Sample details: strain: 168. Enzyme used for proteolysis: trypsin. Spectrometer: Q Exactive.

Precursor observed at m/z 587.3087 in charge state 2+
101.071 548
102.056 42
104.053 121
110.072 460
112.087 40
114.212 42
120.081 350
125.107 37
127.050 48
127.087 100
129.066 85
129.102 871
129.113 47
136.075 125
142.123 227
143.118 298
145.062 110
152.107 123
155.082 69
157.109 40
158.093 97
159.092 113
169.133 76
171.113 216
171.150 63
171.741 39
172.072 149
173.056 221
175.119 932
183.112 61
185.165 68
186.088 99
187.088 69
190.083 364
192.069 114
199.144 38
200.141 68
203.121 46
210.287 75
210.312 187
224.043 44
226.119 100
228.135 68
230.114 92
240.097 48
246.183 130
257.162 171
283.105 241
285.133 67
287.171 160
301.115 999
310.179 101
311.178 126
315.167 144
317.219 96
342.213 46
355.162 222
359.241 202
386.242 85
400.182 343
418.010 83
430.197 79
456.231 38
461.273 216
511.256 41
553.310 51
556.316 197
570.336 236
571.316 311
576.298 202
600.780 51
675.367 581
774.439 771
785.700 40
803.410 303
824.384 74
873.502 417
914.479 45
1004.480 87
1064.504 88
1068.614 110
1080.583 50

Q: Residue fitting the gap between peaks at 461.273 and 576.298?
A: The interval measures 115.025 and matches asparagine (N) with deamidation, residue mass 115.027.

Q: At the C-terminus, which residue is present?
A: Residue: lysine (K).

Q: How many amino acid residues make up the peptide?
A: The peptide has 12 residues.

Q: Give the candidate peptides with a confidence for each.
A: {"DGQVVVN[Deamidated]GSAVK": 0.99}

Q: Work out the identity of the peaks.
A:
- 101.071: immonium Q
- 129.102: y1-H2O
- 145.062: a2
- 173.056: b2
- 246.183: y2
- 283.105: b3-H2O
- 301.115: b3
- 315.167: internal GSAV
- 317.219: y3
- 386.242: y4-H2O
- 400.182: b4
- 461.273: y5
- 576.298: y6
- 675.367: y7
- 774.439: y8
- 873.502: y9

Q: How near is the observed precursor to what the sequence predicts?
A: A theoretical m/z of 587.3091 puts the error at -0.7 ppm.

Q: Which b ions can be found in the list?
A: b2, b3 and b4.

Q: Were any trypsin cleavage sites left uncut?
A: No, none.

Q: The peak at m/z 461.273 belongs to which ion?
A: m/z 461.273: y5, the last 5 residues (GSAVK), charge 1+.